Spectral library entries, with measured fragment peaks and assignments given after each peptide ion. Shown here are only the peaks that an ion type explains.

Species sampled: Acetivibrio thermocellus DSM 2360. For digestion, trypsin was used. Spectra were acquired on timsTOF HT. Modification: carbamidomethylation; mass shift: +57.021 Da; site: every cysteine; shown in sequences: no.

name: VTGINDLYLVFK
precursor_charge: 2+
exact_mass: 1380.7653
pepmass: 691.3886
productMz: [240.133,258.145,272.160,276.172,277.154,294.180,343.161,343.235,371.226,390.238,393.246,467.259,468.243,485.272,506.221,506.279,506.333,582.823,583.278,600.295,632.849,641.854,669.392,682.882,696.359,782.481,858.441,897.509,972.492,1011.547,1181.649,1282.719]
i: [30,22,4,5,15,23,17,30,16,6,10,6,7,5,5,8,29,9,5,8,7,16,37,5,5,29,5,14,6,100,40,6]
label: ["b3-H2O","b3","int(TGI)","y2-H2O","y2-NH3","y2","int(IND)","a4","b4","int(LYL)","y3","b5-H2O","b5-NH3","b5","int(NDLY)","y8^2","y4","y10-NH3^2","b6-NH3","b6","y11-H2O^2","y11^2","y5","p-NH3^2","b7-NH3","y6","b8-H2O","y7","b9-NH3","y8","y10","y11"]
Confidence in the match: 99%